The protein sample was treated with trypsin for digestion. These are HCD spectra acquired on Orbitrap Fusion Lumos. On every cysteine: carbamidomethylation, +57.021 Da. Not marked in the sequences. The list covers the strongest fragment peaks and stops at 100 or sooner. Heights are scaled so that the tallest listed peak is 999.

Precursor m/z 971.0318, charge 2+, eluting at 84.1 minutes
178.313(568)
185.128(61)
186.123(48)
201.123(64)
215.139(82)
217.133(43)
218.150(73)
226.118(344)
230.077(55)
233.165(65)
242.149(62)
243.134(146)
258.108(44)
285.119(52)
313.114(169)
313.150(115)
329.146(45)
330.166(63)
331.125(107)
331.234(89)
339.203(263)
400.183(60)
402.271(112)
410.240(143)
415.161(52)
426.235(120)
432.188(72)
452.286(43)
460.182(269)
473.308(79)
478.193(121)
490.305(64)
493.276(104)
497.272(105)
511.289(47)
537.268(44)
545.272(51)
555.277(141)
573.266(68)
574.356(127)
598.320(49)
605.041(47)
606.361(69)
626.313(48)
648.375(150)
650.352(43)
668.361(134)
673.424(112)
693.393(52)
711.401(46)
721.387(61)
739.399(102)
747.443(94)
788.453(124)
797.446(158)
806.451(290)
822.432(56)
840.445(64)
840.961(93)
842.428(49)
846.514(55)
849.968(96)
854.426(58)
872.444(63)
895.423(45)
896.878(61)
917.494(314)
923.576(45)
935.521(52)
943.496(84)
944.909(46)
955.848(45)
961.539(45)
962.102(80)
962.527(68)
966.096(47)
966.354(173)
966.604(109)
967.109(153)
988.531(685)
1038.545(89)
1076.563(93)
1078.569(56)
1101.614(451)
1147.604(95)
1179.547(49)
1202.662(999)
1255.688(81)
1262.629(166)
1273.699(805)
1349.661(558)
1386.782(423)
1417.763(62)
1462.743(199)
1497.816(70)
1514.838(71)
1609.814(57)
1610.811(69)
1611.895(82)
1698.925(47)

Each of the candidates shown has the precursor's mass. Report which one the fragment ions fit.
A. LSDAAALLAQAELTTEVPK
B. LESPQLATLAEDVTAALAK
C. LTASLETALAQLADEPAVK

Candidate B. The counts of b and y ions that match are 2 for A, 24 for B and 1 for C.

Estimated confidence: high, 99%
Assignments: 218.15 -> y2; 331.23 -> y3; 402.27 -> y4; 473.31 -> y5; 574.36 -> y6; 673.42 -> y7; 788.45 -> y8; 917.49 -> y9; 988.53 -> y10; 1101.61 -> y11; 1202.66 -> y12; 1273.70 -> y13; 1386.78 -> y14; 1514.84 -> y15; 1611.90 -> y16; 806.45 -> y16++; 1698.93 -> y17; 849.97 -> y17++; 243.13 -> b2; 330.17 -> b3; 555.28 -> b5; 668.36 -> b6; 739.40 -> b7; 840.45 -> b8; 201.12 -> y2-NH3; 1255.69 -> y13-H2O; 1497.82 -> y15-NH3; 797.45 -> y16-H2O++; 840.96 -> y17-H2O++; 537.27 -> b5-H2O; 650.35 -> b6-H2O; 721.39 -> b7-H2O; 822.43 -> b8-H2O; 935.52 -> b9-H2O; 215.14 -> a2; 711.40 -> a7; 185.13 -> int(LA); 226.12 -> int(PQ); 242.15 -> int(QL); 313.15 -> int(SPQ); 339.20 -> int(PQL); 410.24 -> int(PQLA); 426.24 -> int(SPQL); 511.29 -> int(PQLAT)